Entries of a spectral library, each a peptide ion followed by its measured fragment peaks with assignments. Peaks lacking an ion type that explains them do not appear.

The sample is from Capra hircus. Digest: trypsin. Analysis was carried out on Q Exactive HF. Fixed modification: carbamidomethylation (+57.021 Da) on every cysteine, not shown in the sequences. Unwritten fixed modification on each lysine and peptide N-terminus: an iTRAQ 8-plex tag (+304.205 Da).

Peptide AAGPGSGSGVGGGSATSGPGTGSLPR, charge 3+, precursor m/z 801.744
• mz 127.087 abund 14 (int. GP-CO)
• mz 155.082 abund 21 (int. GP)
• mz 175.119 abund 36 (y1+)
• mz 255.146 abund 25 (y2-NH3+)
• mz 272.172 abund 60 (y2+)
• mz 305.210 abund 24 (whole tag)
• mz 348.251 abund 14 (a1+)
• mz 376.246 abund 96 (b1+)
• mz 392.717 abund 25 (y8++)
• mz 447.284 abund 76 (b2+)
• mz 464.745 abund 17 (y10++)
• mz 504.305 abund 89 (b3+)
• mz 529.309 abund 30 (y5+)
• mz 658.381 abund 31 (b5+)
• mz 745.405 abund 22 (b6+)
• mz 784.432 abund 70 (y8+)
• mz 841.450 abund 86 (y9+)
• mz 889.469 abund 14 (b8+)
• mz 928.488 abund 91 (y10+)
• mz 946.484 abund 100 (b9+)
• mz 1017.557 abund 19 (a10+)
• mz 1029.534 abund 57 (y11+)
• mz 1045.560 abund 29 (b10+)
• mz 1100.573 abund 17 (y12+)
• mz 1102.583 abund 20 (b11+)
• mz 1301.636 abund 17 (y15+)
• mz 1340.656 abund 14 (y16-H2O+)
• mz 1358.679 abund 23 (y16+)
• mz 1359.670 abund 33 (y16+ M+1)
Certainty: 99%

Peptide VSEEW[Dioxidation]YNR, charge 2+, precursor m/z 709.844
• mz 102.055 abund 18 (imm. E)
• mz 112.087 abund 20 (imm. R-NH3)
• mz 136.076 abund 43 (imm. Y)
• mz 158.093 abund 34 (y1-NH3+)
• mz 175.119 abund 75 (y1+)
• mz 272.136 abund 44 (y2-NH3+)
• mz 289.163 abund 23 (y2+)
• mz 404.277 abund 77 (b1+)
• mz 435.197 abund 38 (y3-NH3+)
• mz 452.226 abund 100 (y3+)
• mz 620.354 abund 38 (b3+)
• mz 670.296 abund 35 (y4+)
• mz 749.397 abund 27 (b4+)
• mz 799.339 abund 41 (y5+)
• mz 928.386 abund 22 (y6+)
• mz 967.458 abund 19 (b5+)
• mz 1015.406 abund 78 (y7+)
Certainty: 90%

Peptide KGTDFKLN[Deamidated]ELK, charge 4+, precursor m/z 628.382
• mz 305.208 abund 40 (whole tag)
• mz 369.256 abund 43 (b1++)
• mz 451.315 abund 65 (y1+)
• mz 505.804 abund 100 (b4++)
• mz 530.661 abund 16 (b6+++)
• mz 564.398 abund 29 (y2+)
• mz 579.336 abund 25 (b5++)
• mz 606.698 abund 34 (b8+++)
• mz 675.432 abund 20 (y3-H2O+)
• mz 693.442 abund 65 (y3+)
• mz 808.469 abund 52 (y4+)
• mz 921.555 abund 16 (y5+)
• mz 1010.598 abund 16 (b4+)
Certainty: 99%